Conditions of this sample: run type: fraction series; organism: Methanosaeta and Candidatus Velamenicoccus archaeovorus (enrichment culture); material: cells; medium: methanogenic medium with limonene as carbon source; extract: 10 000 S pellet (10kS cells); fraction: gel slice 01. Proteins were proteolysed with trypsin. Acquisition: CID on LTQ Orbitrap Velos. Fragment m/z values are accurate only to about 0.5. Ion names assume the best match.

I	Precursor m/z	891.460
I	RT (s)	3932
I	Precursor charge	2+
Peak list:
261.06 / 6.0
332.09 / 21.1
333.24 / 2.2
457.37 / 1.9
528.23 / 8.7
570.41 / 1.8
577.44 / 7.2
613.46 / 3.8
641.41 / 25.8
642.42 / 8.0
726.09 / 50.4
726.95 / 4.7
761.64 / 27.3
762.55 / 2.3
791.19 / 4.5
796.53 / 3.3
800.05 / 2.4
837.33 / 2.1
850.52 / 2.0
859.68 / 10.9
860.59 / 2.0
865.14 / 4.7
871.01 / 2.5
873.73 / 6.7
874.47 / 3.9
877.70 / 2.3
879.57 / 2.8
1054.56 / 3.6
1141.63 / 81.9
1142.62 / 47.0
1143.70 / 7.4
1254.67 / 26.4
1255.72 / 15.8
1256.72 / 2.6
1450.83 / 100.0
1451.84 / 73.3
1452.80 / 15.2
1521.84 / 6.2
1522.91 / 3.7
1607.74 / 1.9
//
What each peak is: 796.53 = y6, 1141.63 = y9, 1254.67 = y10, 1450.83 = y12, 726.09 = y12^2+, 1521.84 = y13, 761.64 = y13^2+, 261.06 = b2, 332.09 = b3, 528.23 = b5, 641.41 = b6, 1607.74 = b14, 879.57 = y7-H2O, 613.46 = a6, 642.42 = b6 isotope, 1142.62 = y9 isotope, 1255.72 = y10 isotope, 1451.84 = y12 isotope, 1522.91 = y13 isotope
Proposed sequence: M[Oxidation]LAPVLPFTSEEIYR
P(correct): 0.90
Mods: oxidation on M1; Elemental formula: C82H128N18O24S; Calculated monoisotopic mass: 1780.9070 Da; Bonds covered: 6 of 14; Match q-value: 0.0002; Stretches of unproven order: M1-L2, P4-V5, P7-T9, S10-Y14